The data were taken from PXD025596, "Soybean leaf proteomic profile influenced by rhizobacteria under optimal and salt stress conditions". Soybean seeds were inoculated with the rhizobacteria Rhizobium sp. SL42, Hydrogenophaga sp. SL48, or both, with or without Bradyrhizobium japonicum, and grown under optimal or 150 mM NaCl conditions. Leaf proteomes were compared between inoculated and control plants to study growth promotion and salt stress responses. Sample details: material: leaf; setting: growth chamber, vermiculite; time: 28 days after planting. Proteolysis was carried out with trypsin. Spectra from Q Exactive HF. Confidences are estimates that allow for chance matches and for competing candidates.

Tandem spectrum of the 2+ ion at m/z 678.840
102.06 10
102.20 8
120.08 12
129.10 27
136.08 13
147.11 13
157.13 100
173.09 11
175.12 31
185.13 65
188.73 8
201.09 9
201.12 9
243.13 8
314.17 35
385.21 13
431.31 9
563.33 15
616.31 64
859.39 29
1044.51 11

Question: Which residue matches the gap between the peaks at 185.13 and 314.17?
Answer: The spacing of 129.04 matches glutamate (E), whose residue mass is 129.04.

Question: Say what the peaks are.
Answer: a2 = 157.13, b2 = 185.13, y6 = 616.31, b3 = 314.17, y8 = 859.39, y1-H2O = 129.10, y1 = 147.11, b4 = 385.21, internal EA-CO = 173.09, imm E = 102.06, internal EA = 201.09, internal LE = 243.13

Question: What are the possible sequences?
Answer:
  ALEALNEPNGSNK (almost certain, 99%)

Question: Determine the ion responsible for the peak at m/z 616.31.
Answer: The peak at m/z 616.31 is y6: the last 6 residues (PNGSNK), charge 1+.

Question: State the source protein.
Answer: H15 domain-containing protein (LOC100793697, I1JHW4), residues 22 to 34; the same sequence is also encoded elsewhere (other genes: 1).